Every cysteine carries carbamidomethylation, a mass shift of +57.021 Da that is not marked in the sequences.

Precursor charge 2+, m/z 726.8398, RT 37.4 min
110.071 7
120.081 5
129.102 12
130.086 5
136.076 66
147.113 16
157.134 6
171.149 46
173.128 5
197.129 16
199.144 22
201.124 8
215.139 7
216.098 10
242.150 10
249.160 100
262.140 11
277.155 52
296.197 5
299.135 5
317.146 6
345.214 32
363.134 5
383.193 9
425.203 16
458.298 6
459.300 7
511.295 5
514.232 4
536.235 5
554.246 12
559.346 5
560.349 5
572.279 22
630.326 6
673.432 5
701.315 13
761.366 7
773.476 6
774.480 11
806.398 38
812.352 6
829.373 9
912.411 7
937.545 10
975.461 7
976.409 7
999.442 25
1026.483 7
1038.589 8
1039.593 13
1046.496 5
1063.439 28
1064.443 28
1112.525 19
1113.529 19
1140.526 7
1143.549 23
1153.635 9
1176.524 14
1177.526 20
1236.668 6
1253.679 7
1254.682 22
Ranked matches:
  LYLSM[+15.9949]QFEYDK - very high
Modifications: oxidation on M5 | Calculated mass: 1451.6643 Da | Backbone bonds with an ion: 9 of 10 | Observed mass: 1451.665 Da | Order not fixed by the main ion series: L1-Y2
Labelled peaks: y1 +K 147.113, y2 +D 262.140, y3 +Y 425.203, y4 +E 554.246, y5 +F 701.315, y6 +Q 829.373, y7 +M[+15.9949] 976.409, y8 +S 1063.439, y9 +L 1176.524, b2 +LY 277.155, y1-H2O 129.102, y1-NH3 130.086, y4-H2O 536.235, y6-NH3 812.352, y7-CH4SO 912.411, y8-CH4SO 999.442, y9-CH4SO 1112.525, a2 249.160, int(SM[+15.9949]Q) 363.134, F immonium 120.081, Y immonium 136.076, y8 iso1 1064.443, y9-CH4SO iso1 1113.529, y9 iso1 1177.526
Probably co-isolated: VVTNTYTLTLPTK, 2+, precursor 725.91. Ions: b2 199.144, y3 345.214, y4 458.298, y5 559.346, y7 773.476

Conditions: The sample was obtained from Prevotella intermedia ATCC 25611 = DSM 20706. Protein cleavage by trypsin. The mass spectrometer was Orbitrap Fusion Lumos.